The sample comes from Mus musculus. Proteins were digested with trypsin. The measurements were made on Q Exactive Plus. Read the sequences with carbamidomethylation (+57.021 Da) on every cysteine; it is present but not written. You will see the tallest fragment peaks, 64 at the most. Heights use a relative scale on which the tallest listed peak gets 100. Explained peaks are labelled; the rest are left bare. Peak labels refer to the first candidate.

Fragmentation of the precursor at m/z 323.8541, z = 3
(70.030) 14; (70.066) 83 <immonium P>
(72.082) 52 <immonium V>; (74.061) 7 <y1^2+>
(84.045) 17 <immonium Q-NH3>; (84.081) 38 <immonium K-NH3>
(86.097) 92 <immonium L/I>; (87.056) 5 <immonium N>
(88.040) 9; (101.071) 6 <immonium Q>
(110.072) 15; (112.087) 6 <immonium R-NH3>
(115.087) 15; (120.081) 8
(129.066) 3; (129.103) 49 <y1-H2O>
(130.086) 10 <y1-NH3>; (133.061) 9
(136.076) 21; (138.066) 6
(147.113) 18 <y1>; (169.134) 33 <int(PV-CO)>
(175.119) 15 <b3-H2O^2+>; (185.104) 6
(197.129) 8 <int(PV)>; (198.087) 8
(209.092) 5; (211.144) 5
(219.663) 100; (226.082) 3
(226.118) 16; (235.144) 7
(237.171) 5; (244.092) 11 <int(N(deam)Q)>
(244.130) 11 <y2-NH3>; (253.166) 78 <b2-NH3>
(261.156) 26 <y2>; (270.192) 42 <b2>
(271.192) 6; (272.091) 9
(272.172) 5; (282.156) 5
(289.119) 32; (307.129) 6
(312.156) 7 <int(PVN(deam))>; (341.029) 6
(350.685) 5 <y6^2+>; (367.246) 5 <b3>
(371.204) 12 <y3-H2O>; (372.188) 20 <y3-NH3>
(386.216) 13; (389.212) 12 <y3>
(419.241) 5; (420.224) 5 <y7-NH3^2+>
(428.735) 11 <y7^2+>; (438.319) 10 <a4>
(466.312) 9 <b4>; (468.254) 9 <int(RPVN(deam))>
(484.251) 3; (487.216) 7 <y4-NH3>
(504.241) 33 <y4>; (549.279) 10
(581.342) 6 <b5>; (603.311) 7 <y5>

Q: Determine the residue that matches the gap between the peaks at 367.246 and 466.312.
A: The gap comes to 99.066. The residue that fits is valine (V), residue mass 99.068.

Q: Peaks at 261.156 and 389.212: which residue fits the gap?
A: Difference 128.056, in line with glutamine (Q) (residue mass 128.059).

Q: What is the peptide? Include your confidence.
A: LRPVN(deam)QNK (firm)

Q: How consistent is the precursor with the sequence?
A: m/z calculated: 323.8541. Resulting error: +0.1 ppm.

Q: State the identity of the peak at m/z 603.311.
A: The ion observed at m/z 603.311 is y5. It represents the last 5 residues (VNQNK), charge 1+.

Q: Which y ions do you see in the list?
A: y1, y2, y3, y4, y5, y6 and y7.